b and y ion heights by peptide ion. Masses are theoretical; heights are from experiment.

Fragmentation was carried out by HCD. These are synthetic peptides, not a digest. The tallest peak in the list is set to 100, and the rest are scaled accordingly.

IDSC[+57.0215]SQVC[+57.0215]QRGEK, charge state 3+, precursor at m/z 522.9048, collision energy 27
* 147.113, 1.7% (y1)
* 229.118, 16.1% (b2)
* 316.150, 1.1% (b3)
* 333.177, 1.0% (y3)
* 389.187, 0.4% (y6^2+)
* 438.721, 1.5% (y7^2+)
* 489.278, 0.3% (y4)
* 502.751, 1.5% (y8^2+)
* 546.267, 9.3% (y9^2+)
* 617.337, 1.0% (y5)
* 617.769, 1.3% (b10^2+)
* 626.282, 10.2% (y10^2+)
* 669.798, 84.8% (y11^2+)
* 727.312, 100.0% (y12^2+)
* 777.367, 3.8% (y6)
* 876.436, 2.0% (y7)
* 1004.494, 0.4% (y8)
* 1091.526, 1.4% (y9)

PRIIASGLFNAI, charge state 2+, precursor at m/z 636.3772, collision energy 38
* 132.102, 18.5% (y1)
* 203.139, 19.5% (y2)
* 254.161, 11.1% (b2)
* 317.182, 2.9% (y3)
* 319.703, 0.6% (b6^2+)
* 348.214, 6.3% (b7^2+)
* 367.245, 4.8% (b3)
* 404.756, 3.9% (b8^2+)
* 478.290, 1.5% (b9^2+)
* 480.329, 10.9% (b4)
* 535.311, 2.4% (b10^2+)
* 551.366, 11.7% (b5)
* 570.830, 11.6% (b11^2+)
* 638.398, 6.0% (b6)
* 695.420, 70.6% (b7)
* 808.504, 100.0% (b8)
* 955.572, 34.6% (b9)
* 1069.615, 18.4% (b10)
* 1140.652, 3.7% (b11)
* 1174.694, 0.6% (y11)

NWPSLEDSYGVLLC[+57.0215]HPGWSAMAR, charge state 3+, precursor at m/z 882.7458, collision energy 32
* 175.119, 20.7% (y1)
* 301.130, 21.6% (b2)
* 535.266, 10.7% (y5)
* 777.887, 12.8% (y14^2+)
* 778.366, 12.0% (y7)
* 859.419, 9.0% (y15^2+)
* 875.419, 100.0% (y8)
* 960.448, 8.0% (y17^2+)
* 1012.478, 33.1% (y9)
* 1125.028, 9.7% (y20^2+)
* 1172.509, 31.0% (y10)
* 1173.554, 46.3% (y21^2+)
* 1285.593, 16.4% (y11)
* 1398.677, 22.9% (y12)
* 1554.767, 14.0% (y14)
* 1919.889, 7.7% (y17)

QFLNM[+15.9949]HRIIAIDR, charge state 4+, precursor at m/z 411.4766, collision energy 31
* 175.119, 76.2% (y1)
* 202.119, 4.3% (y3^2+)
* 237.637, 1.7% (y4^2+)
* 276.134, 1.3% (b2)
* 290.146, 63.0% (y2)
* 294.179, 1.7% (y5^2+)
* 331.870, 8.2% (y8^3+)
* 380.882, 7.8% (y9^3+)
* 389.218, 2.1% (b3)
* 403.230, 67.5% (y3)
* 418.896, 24.5% (y10^3+)
* 428.772, 39.1% (y7^2+)
* 456.591, 30.0% (y11^3+)
* 474.267, 100.0% (y4)
* 497.301, 81.3% (y8^2+)
* 505.614, 6.1% (y12^3+)
* 570.819, 21.4% (y9^2+)
* 587.351, 29.5% (y5)
* 627.840, 44.1% (y10^2+)
* 684.382, 8.2% (y11^2+)
* 700.435, 11.9% (y6)

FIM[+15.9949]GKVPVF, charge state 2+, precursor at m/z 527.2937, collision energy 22
* 166.086, 41.2% (y1)
* 261.160, 42.8% (b2)
* 265.155, 3.3% (y2)
* 346.694, 0.4% (b6^2+)
* 362.207, 26.1% (y3)
* 395.220, 36.8% (b7^2+)
* 397.217, 18.8% (y7^2+)
* 408.195, 24.4% (b3)
* 444.754, 48.6% (b8^2+)
* 453.760, 22.1% (y8^2+)
* 461.276, 3.2% (y4)
* 465.217, 1.0% (b4)
* 589.371, 1.9% (y5)
* 593.312, 4.1% (b5)
* 646.392, 35.8% (y6)
* 692.380, 28.2% (b6)
* 789.433, 4.0% (b7)
* 793.428, 100.0% (y7)
* 888.501, 44.8% (b8)
* 906.512, 2.2% (y8)

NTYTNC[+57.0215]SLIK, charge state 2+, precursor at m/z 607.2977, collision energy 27
* 147.113, 16.8% (y1)
* 216.098, 47.7% (b2)
* 260.197, 9.2% (y2)
* 373.281, 3.6% (y3)
* 379.161, 9.6% (b3)
* 418.221, 1.7% (y7^2+)
* 460.313, 7.1% (y4)
* 480.209, 2.5% (b4)
* 499.752, 11.1% (y8^2+)
* 550.276, 4.3% (y9^2+)
* 594.252, 0.5% (b5)
* 620.344, 12.9% (y5)
* 734.387, 31.8% (y6)
* 754.282, 0.8% (b6)
* 835.434, 95.1% (y7)
* 954.399, 0.7% (b8)
* 998.498, 100.0% (y8)
* 1067.483, 0.8% (b9)
* 1099.545, 2.6% (y9)

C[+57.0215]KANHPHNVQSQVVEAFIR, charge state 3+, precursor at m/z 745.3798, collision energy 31
* 175.119, 36.5% (y1)
* 289.133, 17.7% (b2)
* 360.170, 10.9% (b3)
* 423.195, 11.7% (b7^2+)
* 435.271, 5.5% (y3)
* 474.213, 4.8% (b4)
* 480.217, 39.9% (b8^2+)
* 506.309, 30.5% (y4)
* 529.751, 44.5% (b9^2+)
* 593.780, 46.8% (b10^2+)
* 611.272, 59.7% (b5)
* 635.351, 48.8% (y5)
* 637.296, 25.9% (b11^2+)
* 701.326, 27.9% (b12^2+)
* 734.420, 100.0% (y6)
* 750.860, 28.1% (b13^2+)
* 763.907, 12.5% (y13^2+)
* 800.394, 11.1% (b14^2+)
* 812.434, 44.4% (y14^2+)
* 833.488, 59.9% (y7)
* 845.384, 11.2% (b7)
* 864.915, 4.5% (b15^2+)
* 937.985, 11.8% (y16^2+)
* 959.426, 5.4% (b8)
* 961.547, 18.2% (y8)
* 973.503, 38.0% (y17^2+)
* 1048.579, 67.9% (y9)
* 1058.495, 12.7% (b9)
* 1176.637, 35.4% (y10)
* 1275.706, 11.5% (y11)
* 1389.749, 5.3% (y12)